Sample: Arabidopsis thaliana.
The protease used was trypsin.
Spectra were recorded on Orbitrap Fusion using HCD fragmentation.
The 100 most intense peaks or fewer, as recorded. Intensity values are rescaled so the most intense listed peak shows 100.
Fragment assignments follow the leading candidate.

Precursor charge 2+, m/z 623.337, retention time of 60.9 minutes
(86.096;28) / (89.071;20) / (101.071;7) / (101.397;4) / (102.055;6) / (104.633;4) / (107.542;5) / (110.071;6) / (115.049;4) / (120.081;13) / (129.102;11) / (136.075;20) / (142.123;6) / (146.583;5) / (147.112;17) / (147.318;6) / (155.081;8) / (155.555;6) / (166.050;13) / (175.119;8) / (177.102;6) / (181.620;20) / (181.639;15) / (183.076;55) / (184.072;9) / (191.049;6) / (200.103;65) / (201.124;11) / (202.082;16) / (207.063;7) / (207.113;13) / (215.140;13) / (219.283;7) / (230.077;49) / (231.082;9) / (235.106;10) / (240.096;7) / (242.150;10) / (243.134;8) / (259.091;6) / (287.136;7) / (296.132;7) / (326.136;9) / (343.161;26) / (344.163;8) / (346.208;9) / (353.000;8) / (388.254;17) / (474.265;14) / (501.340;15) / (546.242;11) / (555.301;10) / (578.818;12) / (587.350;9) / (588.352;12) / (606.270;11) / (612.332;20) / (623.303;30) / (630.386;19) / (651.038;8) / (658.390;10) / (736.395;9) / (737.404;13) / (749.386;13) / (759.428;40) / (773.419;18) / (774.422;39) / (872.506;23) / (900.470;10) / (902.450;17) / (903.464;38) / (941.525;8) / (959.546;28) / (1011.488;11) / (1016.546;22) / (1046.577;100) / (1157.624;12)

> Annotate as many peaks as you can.
147.11 (y1 +K); 388.25 (y3 +QL); 501.34 (y4 +L); 630.39 (y5 +E); 759.43 (y6 +E); 872.51 (y7 +L); 959.55 (y8 +S); 1046.58 (y9 +S); 200.10 (b2 +AQ); 287.14 (b3 +S); 129.10 (y1-H2O); 941.53 (y8-H2O); 1157.62 (y10-NH3); 578.82 (y10-H2O++); 183.08 (b2-NH3); 86.10 (immonium L/I); 101.07 (immonium Q); 102.06 (immonium E)

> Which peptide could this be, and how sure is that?
1) AQSSLEELQLK (confident, 99%)

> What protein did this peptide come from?
Myosin-6 (XI-2, Q9LKB9), residues 925 to 935 (not unique: other genes encoding it, 2).